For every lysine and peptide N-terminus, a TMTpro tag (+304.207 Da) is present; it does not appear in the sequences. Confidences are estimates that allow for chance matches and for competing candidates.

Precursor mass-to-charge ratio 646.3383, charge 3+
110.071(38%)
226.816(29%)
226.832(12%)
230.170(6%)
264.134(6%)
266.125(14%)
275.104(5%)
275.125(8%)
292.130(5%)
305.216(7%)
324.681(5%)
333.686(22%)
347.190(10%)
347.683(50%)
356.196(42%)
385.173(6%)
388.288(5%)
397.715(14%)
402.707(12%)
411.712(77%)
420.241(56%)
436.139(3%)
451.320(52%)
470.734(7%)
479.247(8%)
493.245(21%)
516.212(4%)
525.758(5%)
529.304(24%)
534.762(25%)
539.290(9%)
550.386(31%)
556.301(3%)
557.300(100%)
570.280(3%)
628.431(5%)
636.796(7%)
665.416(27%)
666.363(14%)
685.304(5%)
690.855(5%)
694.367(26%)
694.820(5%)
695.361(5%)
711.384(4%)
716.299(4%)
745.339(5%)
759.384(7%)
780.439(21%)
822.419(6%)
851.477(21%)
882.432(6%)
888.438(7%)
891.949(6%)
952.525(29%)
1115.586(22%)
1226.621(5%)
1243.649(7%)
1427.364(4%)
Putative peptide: DHHQYTADDVK [99%]
Mods: only the fixed ones
Molecular formula: C72[13C]14H131N19[15N]4O27
Calculated mass: 1935.9936 Da
Share of listed intensity explained: 76%
Bond coverage: 10 of 10
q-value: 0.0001
Species: Bdellovibrio bacteriovorus
Residues whose order the peaks leave open: none
Ions assigned: 451.32 (y1); 550.39 (y2); 665.42 (y3); 780.44 (y4); 851.48 (y5); 952.53 (y6); 1115.59 (y7); 1243.65 (y8); 690.86 (y9 2+); 759.38 (y10 2+); 420.24 (b1); 557.30 (b2); 694.37 (b3); 347.68 (b3 2+); 822.42 (b4); 411.71 (b4 2+); 493.25 (b5 2+); 636.80 (b8 2+); 1226.62 (y8-NH3); 539.29 (b2-H2O); 402.71 (b4-H2O 2+); 534.76 (b6-H2O 2+); 570.28 (b7-H2O 2+); 685.30 (b9-H2O 2+); 529.30 (a2); 666.36 (a3); 264.13 (internal QY-CO); 266.13 (internal HQ); 275.13 (internal HH); 292.13 (internal QY); 110.07 (imm(H)); 305.22 (tag ion)

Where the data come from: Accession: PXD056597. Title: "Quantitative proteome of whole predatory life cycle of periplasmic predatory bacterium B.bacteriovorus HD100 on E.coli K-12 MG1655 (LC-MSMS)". Species sampled: Bdellovibrio bacteriovorus HD100. Experimental condition: strain: HD100 and K-12 MG1655; material: cell pellet; genotype: wild type; medium: Ca/HEPES buffer. Proteins were subjected to digestion with trypsin. Run on Orbitrap Fusion Lumos.